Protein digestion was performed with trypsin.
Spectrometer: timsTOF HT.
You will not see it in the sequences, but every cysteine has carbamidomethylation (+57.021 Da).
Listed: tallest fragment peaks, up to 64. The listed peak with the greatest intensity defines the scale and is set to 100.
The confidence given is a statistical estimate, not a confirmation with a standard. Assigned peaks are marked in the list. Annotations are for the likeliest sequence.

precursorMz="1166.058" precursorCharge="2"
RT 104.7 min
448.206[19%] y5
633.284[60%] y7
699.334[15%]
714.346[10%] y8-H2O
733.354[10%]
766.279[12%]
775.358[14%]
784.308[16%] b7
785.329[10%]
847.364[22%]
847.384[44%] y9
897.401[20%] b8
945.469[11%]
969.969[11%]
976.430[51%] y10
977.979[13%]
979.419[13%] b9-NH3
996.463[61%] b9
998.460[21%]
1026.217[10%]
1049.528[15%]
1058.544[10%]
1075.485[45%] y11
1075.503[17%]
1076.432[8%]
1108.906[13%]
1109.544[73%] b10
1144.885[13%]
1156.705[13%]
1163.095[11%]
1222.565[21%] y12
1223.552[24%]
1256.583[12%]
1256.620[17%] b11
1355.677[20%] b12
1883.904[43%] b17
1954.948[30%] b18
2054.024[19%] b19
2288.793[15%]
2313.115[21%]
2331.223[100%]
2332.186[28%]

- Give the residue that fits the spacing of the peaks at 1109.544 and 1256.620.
  The spacing comes out at 147.076. That corresponds to phenylalanine (F), residue mass 147.068.

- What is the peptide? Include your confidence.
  {"NQEPEDALVLFVEDVNAAVDGS": "99%"}

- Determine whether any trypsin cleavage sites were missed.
  No, none.